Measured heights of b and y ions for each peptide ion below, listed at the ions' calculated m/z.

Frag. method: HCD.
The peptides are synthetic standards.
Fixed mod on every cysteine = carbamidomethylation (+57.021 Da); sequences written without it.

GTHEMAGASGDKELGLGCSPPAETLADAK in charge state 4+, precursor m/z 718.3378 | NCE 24
147.113 / 2 y1
218.150 / 7 y2
296.135 / 2 b3
333.177 / 1 y3
404.214 / 1 y4
425.178 / 3 b4
458.243 / 5 y9++
506.769 / 100 y10++
517.298 / 1 y5
518.912 / 2 b16+++
537.919 / 3 b17+++
550.285 / 9 y11++
556.218 / 4 b5
618.346 / 3 y6
627.255 / 5 b6
630.300 / 2 y12++
636.270 / 3 b13++
684.277 / 3 b7
692.812 / 6 b14++
706.012 / 1 y21+++
721.322 / 18 b15++
747.388 / 5 y7
755.314 / 7 b8
777.865 / 20 b16++
800.406 / 1 y16++
806.375 / 15 b17++
818.425 / 4 y8
842.346 / 2 b9
886.391 / 10 b18++
915.478 / 36 y9
929.907 / 27 b19++
1012.531 / 33 y10
1014.395 / 2 b11
1099.563 / 6 y11

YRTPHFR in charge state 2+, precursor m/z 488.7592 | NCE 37
175.119 / 99 y1
278.653 / 13 y4++
320.172 / 44 b2
322.187 / 19 y2
328.169 / 36 b5++
329.177 / 5 y5++
401.703 / 7 b6++
407.228 / 9 y6++
421.219 / 16 b3
459.246 / 27 y3
518.272 / 3 b4
556.299 / 100 y4
655.331 / 58 b5
657.347 / 69 y5
802.399 / 19 b6

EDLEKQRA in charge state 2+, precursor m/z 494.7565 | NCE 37
245.077 / 48 b2
246.156 / 19 y2
251.658 / 9 y4++
316.180 / 9 y5++
358.161 / 6 b3
372.722 / 21 y6++
374.215 / 52 y3
430.235 / 17 y7++
450.233 / 14 b7++
502.310 / 90 y4
631.352 / 100 y5
744.436 / 36 y6
859.463 / 14 y7

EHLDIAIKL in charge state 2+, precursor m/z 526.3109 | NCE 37
132.102 / 9 y1
260.197 / 82 y2
267.109 / 100 b2
373.281 / 8 y3
380.193 / 40 b3
444.318 / 7 y4
460.764 / 4 b8++
461.790 / 4 y8++
495.220 / 59 b4
557.402 / 3 y5
608.304 / 39 b5
672.429 / 7 y6
679.341 / 64 b6
785.513 / 5 y7
792.425 / 4 b7

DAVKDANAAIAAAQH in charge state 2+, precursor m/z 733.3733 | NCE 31
156.077 / 100 y1
187.071 / 36 b2
284.135 / 22 y2
286.140 / 12 b3
355.172 / 30 y3
414.235 / 5 b4
426.210 / 25 y4
428.712 / 5 b9++
485.254 / 22 b10++
497.247 / 39 y5
520.772 / 15 b11++
529.262 / 20 b5
556.291 / 7 b12++
590.807 / 58 y12++
600.299 / 16 b6
610.331 / 15 y6
640.341 / 18 y13++
675.860 / 6 y14++
681.368 / 23 y7
714.342 / 6 b7
752.405 / 17 y8
785.379 / 12 b8
856.416 / 20 b9
866.448 / 23 y9
937.485 / 15 y10
969.500 / 12 b10
1040.537 / 8 b11
1052.512 / 43 y11
1111.574 / 7 b12
1180.607 / 19 y12
1182.611 / 8 b13
1310.670 / 8 b14

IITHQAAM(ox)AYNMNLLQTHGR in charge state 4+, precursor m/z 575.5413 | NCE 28
175.119 / 9 y1
227.175 / 23 b2
232.140 / 19 y2
332.692 / 6 b6++
356.198 / 19 y6++
368.211 / 21 b7++
369.199 / 32 y3
412.741 / 6 y7++
441.729 / 49 b8++
469.762 / 32 y8++
470.247 / 65 y4
477.247 / 23 b9++
522.250 / 6 y13+++
535.282 / 36 y9++
569.608 / 17 y15+++
592.304 / 73 y10++
598.306 / 100 y5
615.800 / 6 b11++
657.981 / 13 y17+++
664.378 / 23 b6
673.835 / 51 y11++
691.663 / 36 y18+++
709.354 / 65 y12++
711.390 / 90 y6
729.358 / 22 y19+++
735.415 / 60 b7
738.342 / 5 b13++
782.872 / 27 y13++
824.474 / 21 y7
882.450 / 18 b8
917.938 / 14 y16++
938.517 / 42 y8
953.487 / 51 b9
1069.557 / 14 y9

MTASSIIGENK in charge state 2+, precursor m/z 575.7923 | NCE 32
147.113 / 13 y1
233.095 / 52 b2
261.156 / 34 y2
304.133 / 5 b3
390.198 / 7 y3
391.165 / 4 b4
424.230 / 4 y8++
447.220 / 69 y4
478.197 / 2 b5
560.304 / 56 y5
591.281 / 1 b6
673.388 / 25 y6
760.420 / 34 y7
847.452 / 58 y8
918.489 / 100 y9
1019.537 / 44 y10